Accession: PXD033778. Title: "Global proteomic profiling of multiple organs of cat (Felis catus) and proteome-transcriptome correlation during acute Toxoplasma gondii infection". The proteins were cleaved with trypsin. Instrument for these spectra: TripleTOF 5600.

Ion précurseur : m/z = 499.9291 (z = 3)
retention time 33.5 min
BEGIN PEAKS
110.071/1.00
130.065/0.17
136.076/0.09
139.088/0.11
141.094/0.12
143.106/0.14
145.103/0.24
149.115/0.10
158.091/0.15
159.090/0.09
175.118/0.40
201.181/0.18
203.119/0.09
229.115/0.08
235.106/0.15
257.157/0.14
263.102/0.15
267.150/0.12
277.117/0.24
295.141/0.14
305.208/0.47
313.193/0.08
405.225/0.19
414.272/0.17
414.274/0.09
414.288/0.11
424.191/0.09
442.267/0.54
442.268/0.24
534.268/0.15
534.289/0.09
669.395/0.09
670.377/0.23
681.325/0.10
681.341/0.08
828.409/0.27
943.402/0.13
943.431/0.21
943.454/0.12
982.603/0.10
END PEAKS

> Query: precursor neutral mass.
The calculation (m/z − 1.00728) × 3 returns 1496.765 Da.

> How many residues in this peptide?
9 residues long.

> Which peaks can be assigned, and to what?
175.118 [y(1)] | 405.225 [y(3)] | 203.119 [y(3)++] | 534.268 [y(4)] | 681.341 [y(5)] | 828.409 [y(6)] | 943.431 [y(7)] | 442.268 [b(1)] | 670.377 [b(3)] | 158.091 [y(1)-NH3] | 257.157 [y(2)-NH3] | 414.274 [a(1)] | 229.115 [internal-LD] | 235.106 [internal-DF-CO] | 263.102 [internal-DF] | 267.150 [internal-FF-CO] | 277.117 [internal-FE] | 295.141 [internal-FF] | 110.071 [immonium H]

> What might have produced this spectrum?
* (itraq8)-HLDFFEMVR: 0.99